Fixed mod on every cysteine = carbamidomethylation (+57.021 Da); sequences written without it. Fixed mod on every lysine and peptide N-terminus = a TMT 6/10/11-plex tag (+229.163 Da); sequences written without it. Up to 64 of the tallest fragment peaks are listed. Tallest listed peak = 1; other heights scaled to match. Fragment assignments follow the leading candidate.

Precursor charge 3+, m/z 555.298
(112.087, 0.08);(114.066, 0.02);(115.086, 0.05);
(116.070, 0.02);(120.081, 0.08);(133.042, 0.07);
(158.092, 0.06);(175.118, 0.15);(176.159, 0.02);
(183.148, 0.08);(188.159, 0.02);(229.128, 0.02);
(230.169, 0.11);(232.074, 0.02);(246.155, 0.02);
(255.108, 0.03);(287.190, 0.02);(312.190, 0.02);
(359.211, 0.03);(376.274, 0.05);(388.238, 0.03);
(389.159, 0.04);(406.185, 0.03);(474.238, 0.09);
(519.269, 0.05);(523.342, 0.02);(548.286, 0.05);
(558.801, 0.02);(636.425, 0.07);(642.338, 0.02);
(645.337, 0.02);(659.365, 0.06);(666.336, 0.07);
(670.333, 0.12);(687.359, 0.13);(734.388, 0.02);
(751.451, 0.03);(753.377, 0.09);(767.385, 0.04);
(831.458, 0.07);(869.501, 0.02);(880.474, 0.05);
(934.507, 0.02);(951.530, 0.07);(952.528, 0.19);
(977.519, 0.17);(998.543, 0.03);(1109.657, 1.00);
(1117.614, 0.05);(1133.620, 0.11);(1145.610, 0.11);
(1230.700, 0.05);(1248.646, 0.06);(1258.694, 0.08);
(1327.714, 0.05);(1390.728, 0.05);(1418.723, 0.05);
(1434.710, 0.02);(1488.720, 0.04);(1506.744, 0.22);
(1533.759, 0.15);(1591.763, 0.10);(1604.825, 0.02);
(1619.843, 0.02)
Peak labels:
* 112.087 = R-17 immonium
* 120.081 = F immonium
* 133.042 = C(cam) immonium
* 158.092 = y(1)-17
* 175.118 = y(1)
* 229.128 = y(2)-17
* 230.169 = intact tag
* 246.155 = y(2)
* 287.190 = b(1)
* 312.190 = internal-PIT
* 388.238 = a(2)
* 389.159 = y(3)-17
* 406.185 = y(3)
* 519.269 = y(4)
* 558.801 = y(9)-17^2
* 659.365 = a(4)
* 666.336 = y(5)
* 670.333 = b(4)-17
* 687.359 = b(4)
* 767.385 = y(6)
* 880.474 = y(7)
* 977.519 = y(8)
* 998.543 = b(7)
* 1117.614 = a(8)
* 1133.620 = y(9)
* 1145.610 = b(8)
* 1230.700 = a(9)
* 1248.646 = y(10)
* 1258.694 = b(9)
* 1390.728 = a(10)
* 1418.723 = b(10)
Candidates:
  GEDRPITFLCAR, 0.99
Mods: only the fixed ones; Molecular formula: C69[13C]4H119N20[15N]O21S; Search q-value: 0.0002; Protein's organism: Nematostella vectensis; Precursor neutral mass: 1662.872 Da; Residues whose order the peaks leave open: none

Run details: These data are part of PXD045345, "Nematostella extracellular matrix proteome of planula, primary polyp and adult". The sample was obtained from Nematostella vectensis. Experimental condition: material: decellularized mesoglea (extracellular matrix). The proteins were cleaved with trypsin. Measurements were performed with Q Exactive as the instrument.